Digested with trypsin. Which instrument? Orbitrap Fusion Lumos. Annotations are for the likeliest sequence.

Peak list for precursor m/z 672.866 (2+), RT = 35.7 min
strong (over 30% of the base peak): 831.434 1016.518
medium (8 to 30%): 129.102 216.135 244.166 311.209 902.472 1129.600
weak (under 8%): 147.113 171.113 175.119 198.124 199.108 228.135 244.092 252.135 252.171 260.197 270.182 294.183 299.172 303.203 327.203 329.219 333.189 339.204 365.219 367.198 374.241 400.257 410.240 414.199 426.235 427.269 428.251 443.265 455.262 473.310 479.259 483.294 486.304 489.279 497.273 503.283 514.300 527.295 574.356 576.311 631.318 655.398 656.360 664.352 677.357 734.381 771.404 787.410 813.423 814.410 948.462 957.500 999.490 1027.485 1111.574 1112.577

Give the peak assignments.
y1 175.12, b2-H2O 198.12, b2-NH3 199.11, b2 216.14, internal LN 228.14, internal LNA 299.17, b3-H2O 311.21, b3 329.22, y3 333.19, b4-NH3 426.24, internal KLNA 427.27, b4 443.27, a5 486.30, y5 489.28, b5-NH3 497.27, b5 514.30, y6 576.31, parent-NH3(2+) 664.35, y7 677.36, y8 734.38, y9-H2O 813.42, y9-NH3 814.41, y9 831.43, y10 902.47, y11-NH3 999.49, y11 1016.52, y12-NH3 1112.58, y12 1129.60

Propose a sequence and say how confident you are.
SKLNAPGTSGVTGR 99%